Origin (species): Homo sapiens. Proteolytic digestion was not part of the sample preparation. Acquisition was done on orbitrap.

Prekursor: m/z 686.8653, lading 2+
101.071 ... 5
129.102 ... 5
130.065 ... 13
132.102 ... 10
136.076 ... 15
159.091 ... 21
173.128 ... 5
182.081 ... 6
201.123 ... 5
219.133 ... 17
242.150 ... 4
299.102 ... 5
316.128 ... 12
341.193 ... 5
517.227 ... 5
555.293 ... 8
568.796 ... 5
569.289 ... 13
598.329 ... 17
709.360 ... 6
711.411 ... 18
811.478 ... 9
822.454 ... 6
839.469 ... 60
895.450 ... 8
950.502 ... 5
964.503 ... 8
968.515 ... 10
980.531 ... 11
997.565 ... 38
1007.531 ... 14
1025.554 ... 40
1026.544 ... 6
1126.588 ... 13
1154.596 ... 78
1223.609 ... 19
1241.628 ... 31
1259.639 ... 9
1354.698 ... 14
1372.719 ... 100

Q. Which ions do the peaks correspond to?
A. 101.07 Q immonium | 132.10 y1 | 159.09 W immonium | 201.12 y2-18 | 219.13 y2 | 242.15 internal IQ | 316.13 internal WE | 341.19 b3 | 568.80 b9-18^2 | 569.29 b9-17^2 | 598.33 b5 | 711.41 b6 | 811.48 a7 | 822.45 b7-17 | 839.47 b7 | 1007.53 b8-18 | 1025.55 b8 | 1154.60 b9 | 1223.61 b10-18 | 1241.63 b10 | 1372.72 prec

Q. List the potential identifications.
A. {"SPRKEIQWESL": 0.99}

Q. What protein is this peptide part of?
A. G-protein coupled receptor 143 (GPR143, P51810), residues 322 to 332.

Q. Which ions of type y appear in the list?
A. y1 and y2.

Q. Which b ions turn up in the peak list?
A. b3, b5, b6, b7, b8, b9 and b10.